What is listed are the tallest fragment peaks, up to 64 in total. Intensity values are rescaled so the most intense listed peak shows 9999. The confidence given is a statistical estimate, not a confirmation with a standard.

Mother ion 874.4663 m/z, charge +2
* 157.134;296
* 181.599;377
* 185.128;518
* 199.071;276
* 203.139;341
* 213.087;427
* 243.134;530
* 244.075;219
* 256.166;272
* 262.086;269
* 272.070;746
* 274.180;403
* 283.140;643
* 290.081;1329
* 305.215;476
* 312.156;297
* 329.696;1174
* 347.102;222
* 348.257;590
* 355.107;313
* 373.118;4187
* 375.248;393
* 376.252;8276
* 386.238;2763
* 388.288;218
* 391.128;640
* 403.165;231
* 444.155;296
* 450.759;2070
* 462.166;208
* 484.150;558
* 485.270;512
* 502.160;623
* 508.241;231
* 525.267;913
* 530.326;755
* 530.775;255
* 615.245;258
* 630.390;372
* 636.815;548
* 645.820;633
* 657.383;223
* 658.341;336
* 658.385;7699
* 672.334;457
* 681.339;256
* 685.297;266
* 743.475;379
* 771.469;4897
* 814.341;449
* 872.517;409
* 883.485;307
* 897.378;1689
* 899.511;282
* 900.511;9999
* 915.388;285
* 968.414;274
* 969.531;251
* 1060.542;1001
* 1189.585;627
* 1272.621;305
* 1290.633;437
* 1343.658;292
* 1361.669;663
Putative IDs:
* (+304.21)-APGQLEC(+57.02)ETAIAAL - very high
Elemental formula: C69[13C]7H127N17[15N]2O25S
Theoretical neutral mass: 1746.9147 Da
Explained intensity: 74%
Bond coverage: 11 of 13
Protein's organism: Mus musculus
Order taken from the database: P2-G3, A13-L14
Marked peaks: 203.139 [y2]; 274.180 [y3]; 376.252 [b1]; 530.326 [b3]; 658.385 [b4]; 771.469 [b5]; 900.511 [b6]; 1060.542 [b7]; 1189.585 [b8]; 1290.633 [b9]; 1361.669 [b10]; 185.128 [y2-H2O]; 256.166 [y3-H2O]; 883.485 [b6-NH3]; 1272.621 [b9-H2O]; 1343.658 [b10-H2O]; 348.257 [a1]; 630.390 [a4]; 743.475 [a5]; 872.517 [a6]; 243.134 [int. LE]; 262.086 [int. EC(+57.02)-CO]; 272.070 [int. EC(+57.02)-H2O]; 283.140 [int. PGQ]; 290.081 [int. EC(+57.02)]; 373.118 [int. C(+57.02)ET-H2O]; 391.128 [int. C(+57.02)ET]; 403.165 [int. LEC(+57.02)]; 462.166 [int. C(+57.02)ETA]; 525.267 [int. PGQLE]; 685.297 [int. PGQLEC(+57.02)]; 305.215 [whole tag]

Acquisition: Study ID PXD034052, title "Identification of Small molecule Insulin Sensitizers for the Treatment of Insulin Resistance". Sample organism: Mus musculus. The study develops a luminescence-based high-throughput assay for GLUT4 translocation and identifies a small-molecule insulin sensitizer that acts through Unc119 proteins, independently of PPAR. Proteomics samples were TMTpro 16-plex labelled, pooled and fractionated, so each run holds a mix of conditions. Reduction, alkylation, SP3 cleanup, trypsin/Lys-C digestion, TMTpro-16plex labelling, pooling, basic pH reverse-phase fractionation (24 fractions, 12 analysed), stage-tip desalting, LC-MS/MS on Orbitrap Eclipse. Conditions of this sample: multiplex: pooled TMTpro-16plex channels of mixed experimental conditions. Digestion was done with trypsin. MS2 spectra: HCD, acquired on Orbitrap Eclipse.